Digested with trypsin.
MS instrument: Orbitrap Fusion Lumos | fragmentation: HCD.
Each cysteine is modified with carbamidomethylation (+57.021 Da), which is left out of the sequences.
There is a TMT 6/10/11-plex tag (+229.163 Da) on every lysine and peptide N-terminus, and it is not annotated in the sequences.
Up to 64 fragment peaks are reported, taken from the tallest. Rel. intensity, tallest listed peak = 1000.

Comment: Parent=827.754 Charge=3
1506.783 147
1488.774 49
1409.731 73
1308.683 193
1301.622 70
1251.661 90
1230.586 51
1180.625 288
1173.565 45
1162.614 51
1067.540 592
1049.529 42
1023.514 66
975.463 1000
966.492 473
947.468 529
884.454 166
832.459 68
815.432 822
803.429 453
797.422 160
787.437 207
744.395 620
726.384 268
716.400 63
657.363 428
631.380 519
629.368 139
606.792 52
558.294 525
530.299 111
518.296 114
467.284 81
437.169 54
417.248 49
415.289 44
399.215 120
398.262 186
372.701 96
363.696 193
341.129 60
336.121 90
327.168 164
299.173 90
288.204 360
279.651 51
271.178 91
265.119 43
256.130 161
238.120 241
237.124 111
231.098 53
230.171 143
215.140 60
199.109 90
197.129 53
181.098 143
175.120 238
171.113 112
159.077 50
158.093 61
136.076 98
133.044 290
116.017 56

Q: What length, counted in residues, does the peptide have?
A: 21 residues.

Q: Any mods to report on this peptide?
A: No reportable modification.

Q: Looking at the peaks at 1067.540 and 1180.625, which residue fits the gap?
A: With a residue mass of 113.084, leucine or isoleucine (L/I) matches the gap of 113.085.

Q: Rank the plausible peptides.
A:
  PACVSACPTGALTYGDITELR (prob. 99%)

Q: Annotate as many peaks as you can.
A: 133.044: C(cam) immonium | 136.076: Y immonium | 158.093: y1-17 | 159.077: internal SA | 171.113: internal PT-28 | 175.120: y1 | 181.098: internal PT-18 | 197.129: internal LT-18 | 199.109: internal PT | 215.140: internal LT | 230.171: whole tag | 231.098: internal TE | 237.124: internal TY-28 | 238.120: internal PTG-18 | 256.130: internal PTG | 265.119: internal TY | 271.178: y2-17 | 288.204: y2 | 327.168: internal PTGA | 336.121: internal YGD | 398.262: b2 | 417.248: y3 | 437.169: internal TYGD | 518.296: y4 | 530.299: a3 | 558.294: b3 | 629.368: a4 | 631.380: y5 | 657.363: b4 | 716.400: a5 | 726.384: b5-18 | 744.395: b5 | 787.437: a6 | 797.422: b6-18 | 803.429: y7 | 815.432: b6 | 947.468: a7 | 966.492: y8 | 975.463: b7 | 1049.529: y9-18 | 1067.540: y9 | 1162.614: y10-18 | 1173.565: b9 | 1180.625: y10 | 1230.586: b10 | 1251.661: y11 | 1301.622: b11 | 1308.683: y12 | 1409.731: y13 | 1488.774: y14-18 | 1506.783: y14

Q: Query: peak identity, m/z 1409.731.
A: The peak at m/z 1409.731 is the ion y13, which here means the last 13 residues (TGALTYGDITELR), charge 1+.

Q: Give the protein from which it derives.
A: 4Fe-4S ferredoxin iron-sulfur binding domain protein (Dhaf_3360, B8G2M8), residues 175 to 195.

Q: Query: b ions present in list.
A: b2, b3, b4, b5, b6, b7, b9, b10 and b11.

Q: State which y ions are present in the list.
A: y1, y2, y3, y4, y5, y7, y8, y9, y10, y11, y12, y13 and y14.